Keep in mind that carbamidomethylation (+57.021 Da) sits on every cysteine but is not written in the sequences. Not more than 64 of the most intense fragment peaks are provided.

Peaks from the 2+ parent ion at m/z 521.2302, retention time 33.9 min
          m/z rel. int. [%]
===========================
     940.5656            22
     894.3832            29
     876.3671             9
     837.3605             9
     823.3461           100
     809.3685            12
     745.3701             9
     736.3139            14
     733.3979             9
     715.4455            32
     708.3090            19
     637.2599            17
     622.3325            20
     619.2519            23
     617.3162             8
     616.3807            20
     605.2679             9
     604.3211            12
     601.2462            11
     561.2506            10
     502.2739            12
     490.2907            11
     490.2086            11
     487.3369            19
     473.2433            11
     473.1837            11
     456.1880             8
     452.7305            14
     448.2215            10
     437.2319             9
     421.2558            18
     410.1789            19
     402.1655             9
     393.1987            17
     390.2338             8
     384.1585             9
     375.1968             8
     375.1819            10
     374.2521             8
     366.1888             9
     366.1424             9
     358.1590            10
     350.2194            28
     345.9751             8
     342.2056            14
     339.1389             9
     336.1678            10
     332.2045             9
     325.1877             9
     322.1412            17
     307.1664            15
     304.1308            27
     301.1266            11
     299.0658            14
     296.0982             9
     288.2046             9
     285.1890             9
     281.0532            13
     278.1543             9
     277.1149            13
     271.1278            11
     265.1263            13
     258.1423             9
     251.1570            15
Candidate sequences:
  FASMRDEW - 0.99
Mods: none | Molecular formula: C46H64N12O14S | Monoisotopic mass: 1040.4386 Da | Error: +7.0 ppm | Bond coverage: 5 of 7 | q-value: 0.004 | Observed mass: 1040.446 Da | Peptide ends: one end was not made by the enzyme
Peak identities: 605.2679 y(4) | 736.3139 y(5) | 823.3461 y(6) | 894.3832 y(7) | 837.3605 b(7) | 876.3671 y(7)-H2O | 410.1789 b(7)-H2O^2+ | 278.1543 a(3) | 809.3685 a(7) | 375.1819 int SMR | 490.2086 int SMRD

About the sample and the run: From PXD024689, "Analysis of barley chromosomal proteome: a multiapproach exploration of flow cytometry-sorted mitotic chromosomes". The analysed material came from Hordeum vulgare. The study characterises the proteome of barley mitotic metaphase chromosomes purified by flow cytometric sorting, testing several nuclease-assisted protein extraction and peptide fractionation protocols. Enrichment of chromosomal proteins was assessed against the original root-tip homogenate and the chromosome-depleted fraction. Formaldehyde-fixed flow-sorted chromosomes were decrosslinked by heat, DNA digested by nuclease, proteins digested with trypsin in-gel or in-solution, peptides fractionated by SCX or reversed-phase microgradient, then nanoLC-MS/MS on a maXis UHR-Q-TOF, top-5 data-dependent CID. Sample conditions: strain: Morex. Digestion protease: trypsin. Acquisition was done on maXis.